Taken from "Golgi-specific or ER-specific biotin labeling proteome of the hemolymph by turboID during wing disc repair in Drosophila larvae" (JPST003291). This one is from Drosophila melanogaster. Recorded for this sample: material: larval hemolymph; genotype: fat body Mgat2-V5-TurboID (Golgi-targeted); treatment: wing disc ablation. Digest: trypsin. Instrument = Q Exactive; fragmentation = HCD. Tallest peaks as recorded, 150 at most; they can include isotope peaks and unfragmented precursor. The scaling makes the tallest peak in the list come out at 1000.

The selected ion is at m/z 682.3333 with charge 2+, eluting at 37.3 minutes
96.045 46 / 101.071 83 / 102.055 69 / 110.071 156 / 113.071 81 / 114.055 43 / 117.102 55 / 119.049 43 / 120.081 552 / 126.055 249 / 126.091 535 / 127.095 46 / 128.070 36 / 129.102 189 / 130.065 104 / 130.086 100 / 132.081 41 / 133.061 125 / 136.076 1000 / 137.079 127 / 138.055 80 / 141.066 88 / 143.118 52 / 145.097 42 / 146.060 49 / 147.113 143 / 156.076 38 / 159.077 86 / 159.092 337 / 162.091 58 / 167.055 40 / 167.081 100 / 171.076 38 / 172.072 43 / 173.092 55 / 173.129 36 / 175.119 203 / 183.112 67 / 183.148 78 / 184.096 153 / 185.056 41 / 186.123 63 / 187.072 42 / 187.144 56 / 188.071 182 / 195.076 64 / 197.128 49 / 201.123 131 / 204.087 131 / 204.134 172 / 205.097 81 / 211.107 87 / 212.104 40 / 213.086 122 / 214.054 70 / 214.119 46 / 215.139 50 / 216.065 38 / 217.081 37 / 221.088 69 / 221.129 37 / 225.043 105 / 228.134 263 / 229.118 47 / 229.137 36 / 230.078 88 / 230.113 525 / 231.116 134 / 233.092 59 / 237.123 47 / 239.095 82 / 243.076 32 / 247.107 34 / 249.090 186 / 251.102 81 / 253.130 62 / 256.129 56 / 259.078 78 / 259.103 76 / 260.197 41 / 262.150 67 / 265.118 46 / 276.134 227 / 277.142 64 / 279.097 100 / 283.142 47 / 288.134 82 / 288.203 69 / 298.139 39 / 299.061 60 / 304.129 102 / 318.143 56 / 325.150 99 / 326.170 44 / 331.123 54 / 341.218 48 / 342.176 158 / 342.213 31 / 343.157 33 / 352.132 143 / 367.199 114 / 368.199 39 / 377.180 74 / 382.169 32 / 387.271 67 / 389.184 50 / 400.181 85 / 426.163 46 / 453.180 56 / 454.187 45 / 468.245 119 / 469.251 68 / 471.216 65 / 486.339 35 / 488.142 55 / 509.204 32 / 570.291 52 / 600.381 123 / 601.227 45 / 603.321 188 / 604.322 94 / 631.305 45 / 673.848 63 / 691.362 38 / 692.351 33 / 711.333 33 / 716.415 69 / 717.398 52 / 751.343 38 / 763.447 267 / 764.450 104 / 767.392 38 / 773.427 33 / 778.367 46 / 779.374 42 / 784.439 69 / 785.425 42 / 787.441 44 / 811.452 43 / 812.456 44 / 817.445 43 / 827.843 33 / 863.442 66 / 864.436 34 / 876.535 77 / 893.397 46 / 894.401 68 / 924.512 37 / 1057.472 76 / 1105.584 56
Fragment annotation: imm. Q = 101.071 | imm. Y = 136.076 | imm. Y iso1 = 137.079 | y1 = 175.119 | b2-CH4SO = 195.076 | b2 = 259.078 | y2 = 288.203 | y3 = 387.271 | y4 = 486.339 | b4 = 488.142 | y5 = 600.381 | b5 = 601.227 | y6 = 763.447 | y6 iso1 = 764.450 | y7 = 876.535 | y9 = 1105.584
Matches: {"[Gln->pyro-Glu]-QM[Oxidation]DNIYNVVIR": "90%"}
Modifications: cyclisation to pyroglutamate on the N-terminus and oxidation on M2
Formula: C59H94N16O19S
Theoretical neutral mass: 1362.6602 Da
Precursor mass error: -6.0 ppm
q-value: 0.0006
Source protein: Larval serum protein 2 (Lsp2, Q24388)
Position in protein: 192-202
Protein's organism: Drosophila melanogaster